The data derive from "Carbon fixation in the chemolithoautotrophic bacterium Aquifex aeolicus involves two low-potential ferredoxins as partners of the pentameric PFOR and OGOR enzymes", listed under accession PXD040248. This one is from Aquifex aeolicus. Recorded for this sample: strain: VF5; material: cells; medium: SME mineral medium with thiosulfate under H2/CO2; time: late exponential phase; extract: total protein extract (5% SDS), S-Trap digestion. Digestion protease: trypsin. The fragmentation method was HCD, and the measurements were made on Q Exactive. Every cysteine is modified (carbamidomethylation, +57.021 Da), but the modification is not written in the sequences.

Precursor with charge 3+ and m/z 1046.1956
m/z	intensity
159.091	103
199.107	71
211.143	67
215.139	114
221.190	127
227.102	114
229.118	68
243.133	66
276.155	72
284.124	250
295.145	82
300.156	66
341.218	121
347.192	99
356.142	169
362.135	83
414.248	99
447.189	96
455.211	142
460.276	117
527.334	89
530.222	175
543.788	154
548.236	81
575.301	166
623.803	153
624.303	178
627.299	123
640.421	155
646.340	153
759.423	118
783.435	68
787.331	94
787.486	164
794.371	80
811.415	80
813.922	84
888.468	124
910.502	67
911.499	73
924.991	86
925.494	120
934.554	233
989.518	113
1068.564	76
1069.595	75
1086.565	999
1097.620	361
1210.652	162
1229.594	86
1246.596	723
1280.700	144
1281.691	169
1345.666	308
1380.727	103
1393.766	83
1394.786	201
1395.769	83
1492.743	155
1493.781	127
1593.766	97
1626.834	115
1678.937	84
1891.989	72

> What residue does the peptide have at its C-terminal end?
K, that is, lysine.

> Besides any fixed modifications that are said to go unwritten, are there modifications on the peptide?
No reportable modification.

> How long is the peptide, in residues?
A total of 26 residues.

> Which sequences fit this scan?
KWVILFFYPADYTFVCPTELADLAEK, confident

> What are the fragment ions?
| m/z | ion |
|---|---|
| 159.091 | imm. W |
| 199.107 | internal-PT |
| 215.139 | internal-EL-CO |
| 229.118 | internal-DL |
| 243.133 | internal-EL |
| 276.155 | y2 |
| 284.124 | internal-PAD |
| 295.145 | internal-FF |
| 300.156 | internal-LAD |
| 347.192 | y3 |
| 414.248 | b3 |
| 447.189 | internal-YPAD |
| 460.276 | y4 |
| 527.334 | b4 |
| 543.788 | y10++ |
| 548.236 | internal-PADYT |
| 575.301 | y5 |
| 623.803 | y11++ |
| 624.303 | y11++ isotope |
| 627.299 | internal-PTELAD |
| 640.421 | b5 |
| 646.340 | y6 |
| 759.423 | y7 |
| 787.486 | b6 |
| 813.922 | b13-H2O++ |
| 888.468 | y8 |
| 934.554 | b7 |
| 989.518 | y9 |
| 1068.564 | y10-H2O |
| 1086.565 | y10 |
| 1097.620 | b8 |
| 1246.596 | y11 |
| 1345.666 | y12 |
| 1380.727 | b11 |
| 1492.743 | y13 |
| 1626.834 | b13-H2O |